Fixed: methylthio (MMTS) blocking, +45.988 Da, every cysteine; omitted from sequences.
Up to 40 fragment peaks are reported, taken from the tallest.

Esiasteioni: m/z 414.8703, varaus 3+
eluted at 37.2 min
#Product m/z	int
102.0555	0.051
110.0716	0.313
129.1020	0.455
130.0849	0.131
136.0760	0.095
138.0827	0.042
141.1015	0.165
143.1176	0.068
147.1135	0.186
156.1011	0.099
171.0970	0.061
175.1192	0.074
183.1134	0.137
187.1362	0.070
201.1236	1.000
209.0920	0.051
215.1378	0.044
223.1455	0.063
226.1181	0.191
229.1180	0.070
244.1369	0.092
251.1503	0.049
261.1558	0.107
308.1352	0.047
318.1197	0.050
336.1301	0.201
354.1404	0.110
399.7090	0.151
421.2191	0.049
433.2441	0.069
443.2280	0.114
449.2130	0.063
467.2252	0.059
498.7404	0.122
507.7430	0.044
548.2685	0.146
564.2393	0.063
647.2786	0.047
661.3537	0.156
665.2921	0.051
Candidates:
- DLESHIDTANK (high, 99%)
Modified residues: none; Monoisotopic mass: 1241.5888 Da; Protein's organism: Gallus gallus; Precursor neutral mass: 1241.589 Da; Stretches of unproven order: D1-L2, T8-A9
Identified fragments: 102.0555 immonium E | 110.0716 immonium H | 129.1020 y1-18 | 130.0849 y1-17 | 147.1135 y1 | 201.1236 a2 | 229.1180 b2 | 251.1503 int HI | 261.1558 y2 | 336.1301 int ESH-18 | 354.1404 int ESH | 399.7090 y7(2+) | 433.2441 y4 | 443.2280 y8(2+) | 467.2252 int LESH | 498.7404 y9-18(2+) | 507.7430 y9(2+) | 548.2685 y5 | 564.2393 b5-18 | 661.3537 y6

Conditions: The sample comes from Gallus gallus. Recorded for this sample: strain: specific-pathogen-free White Leghorn; material: spleen; time: 4 days post-infection. The proteins had been digested by trypsin. The instrument used was Q Exactive.